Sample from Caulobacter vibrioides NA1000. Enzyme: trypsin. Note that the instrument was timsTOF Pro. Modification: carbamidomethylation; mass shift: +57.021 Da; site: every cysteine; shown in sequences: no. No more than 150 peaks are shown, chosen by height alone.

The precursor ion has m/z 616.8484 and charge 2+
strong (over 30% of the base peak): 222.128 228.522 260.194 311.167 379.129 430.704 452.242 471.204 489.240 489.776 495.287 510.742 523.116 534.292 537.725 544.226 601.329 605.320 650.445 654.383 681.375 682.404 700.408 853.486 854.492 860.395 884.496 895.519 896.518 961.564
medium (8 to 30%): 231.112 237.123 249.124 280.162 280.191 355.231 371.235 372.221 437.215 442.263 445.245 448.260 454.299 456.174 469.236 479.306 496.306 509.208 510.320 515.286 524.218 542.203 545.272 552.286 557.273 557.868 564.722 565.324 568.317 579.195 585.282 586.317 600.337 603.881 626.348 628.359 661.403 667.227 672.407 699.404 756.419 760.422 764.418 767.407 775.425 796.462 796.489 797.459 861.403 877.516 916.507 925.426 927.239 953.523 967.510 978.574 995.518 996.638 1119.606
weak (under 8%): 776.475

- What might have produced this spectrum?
  #1 LVSASGLAPVTFA (confidence 0.99)

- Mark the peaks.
  237.123: y2
371.235: b4
515.286: b6
534.292: y5
605.320: y6
628.359: b7
699.404: b8
700.408: y7-H2O
775.425: y8
796.462: b9
877.516: b10-H2O
895.519: b10
896.518: b10 13C
978.574: b11-H2O
1119.606: y12